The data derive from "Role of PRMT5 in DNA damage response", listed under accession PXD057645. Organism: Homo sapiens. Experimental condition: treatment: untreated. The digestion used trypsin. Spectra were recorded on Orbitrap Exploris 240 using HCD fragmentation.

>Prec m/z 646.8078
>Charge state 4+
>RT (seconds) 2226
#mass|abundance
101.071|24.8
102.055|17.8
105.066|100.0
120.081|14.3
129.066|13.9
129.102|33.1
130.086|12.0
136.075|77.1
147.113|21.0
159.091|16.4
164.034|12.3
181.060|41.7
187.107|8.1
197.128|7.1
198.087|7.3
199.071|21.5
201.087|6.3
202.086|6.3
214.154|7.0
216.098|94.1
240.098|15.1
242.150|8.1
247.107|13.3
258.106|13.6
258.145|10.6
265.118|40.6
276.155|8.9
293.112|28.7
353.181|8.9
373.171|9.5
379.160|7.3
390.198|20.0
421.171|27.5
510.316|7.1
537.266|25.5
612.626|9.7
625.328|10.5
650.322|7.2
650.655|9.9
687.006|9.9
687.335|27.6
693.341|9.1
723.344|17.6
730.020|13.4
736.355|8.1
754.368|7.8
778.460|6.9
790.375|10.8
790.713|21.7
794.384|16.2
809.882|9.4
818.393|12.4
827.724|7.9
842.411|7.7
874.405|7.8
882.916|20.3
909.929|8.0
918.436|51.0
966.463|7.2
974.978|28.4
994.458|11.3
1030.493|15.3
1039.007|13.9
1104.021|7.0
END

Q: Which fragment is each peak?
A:
ion	m/z
y1 +K	147.11
y2 +E	276.16
y3 +N	390.20
y4 +F	537.27
y5 +W	723.34
y6 +A	794.38
y8 +AE	994.46
y12²⁺	754.37
y13²⁺ +Q	818.39
y14²⁺ +E	882.92
y15²⁺ +A	918.44
y15³⁺	612.63
y16²⁺ +L	974.98
y16³⁺	650.32
y17²⁺ +Q	1039.01
y19³⁺ +YE	790.38
b2 +SQ	216.10
b3 +Y	379.16
y1-H2O	129.10
y1-NH3	130.09
y2-H2O	258.15
y3-NH3	373.17
y13-NH3²⁺	809.88
y14-NH3²⁺	874.41
y15-NH3²⁺	909.93
y16-NH3²⁺	966.46
y17-NH3²⁺	1030.49
b2-H2O	198.09
b2-NH3	199.07
internal AE	201.09
internal QL-CO	214.15
internal EQ-H2O	240.10
internal QL	242.15
internal EQ	258.11
internal YE-CO	265.12
internal YE	293.11
internal QYE	421.17
imm(Q)	101.07
imm(E)	102.06
imm(F)	120.08
imm(Y)	136.08
imm(W)	159.09
y16³⁺+i	650.66
y19³⁺+i	790.71

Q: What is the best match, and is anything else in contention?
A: SQYEQLAEQNRKDAEAWFNEK
Reliability: 0.99

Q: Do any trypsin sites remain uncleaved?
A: Missed cleavages: 2; C-terminal to R11 and K12.

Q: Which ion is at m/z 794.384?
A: m/z 794.384 corresponds to y6, i.e. the last 6 residues (AWFNEK), charge 1+.

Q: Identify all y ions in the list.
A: y1, y2, y3, y4, y5, y6, y8, y12, y13, y14, y15, y16, y17 and y19.

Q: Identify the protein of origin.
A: Keratin, type I cytoskeletal 10 (KRT10, P13645), residues 323 to 343.